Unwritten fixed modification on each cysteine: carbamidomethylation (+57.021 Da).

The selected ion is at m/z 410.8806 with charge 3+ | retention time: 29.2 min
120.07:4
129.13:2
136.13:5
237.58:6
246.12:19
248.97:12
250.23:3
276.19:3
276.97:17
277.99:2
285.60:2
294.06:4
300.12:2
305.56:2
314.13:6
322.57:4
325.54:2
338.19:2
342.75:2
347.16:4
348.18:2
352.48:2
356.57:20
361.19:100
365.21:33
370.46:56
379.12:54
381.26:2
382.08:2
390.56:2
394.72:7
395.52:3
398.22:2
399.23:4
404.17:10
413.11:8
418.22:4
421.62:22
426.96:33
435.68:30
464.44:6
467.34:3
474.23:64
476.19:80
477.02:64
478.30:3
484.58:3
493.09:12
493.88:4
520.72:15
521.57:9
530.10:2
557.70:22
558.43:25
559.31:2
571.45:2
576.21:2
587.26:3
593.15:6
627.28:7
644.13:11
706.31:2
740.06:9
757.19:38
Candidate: SSHAFNLLDAR 99%
Elemental formula: C53H83N17O17 | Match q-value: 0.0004 | From protein: Glycine--tRNA ligase alpha subunit (glyQ, A0A2T5IKB3)
Annotation: 246.12 (y2) | 361.19 (y3) | 474.23 (y4) | 587.26 (y5) | 644.13 (b6) | 322.57 (b6++) | 757.19 (b7) | 379.12 (b7++) | 435.68 (b8++) | 493.09 (b9++) | 365.21 (b4-H2O) | 120.07 (imm. F)

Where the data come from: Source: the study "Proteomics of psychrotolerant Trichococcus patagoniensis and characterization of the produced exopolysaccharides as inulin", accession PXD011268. Material from Trichococcus patagoniensis was analysed. Digestion: trypsin. Instrument and fragmentation method: LTQ Orbitrap, CID. MS2 resolution: low (0.5 m/z tolerance).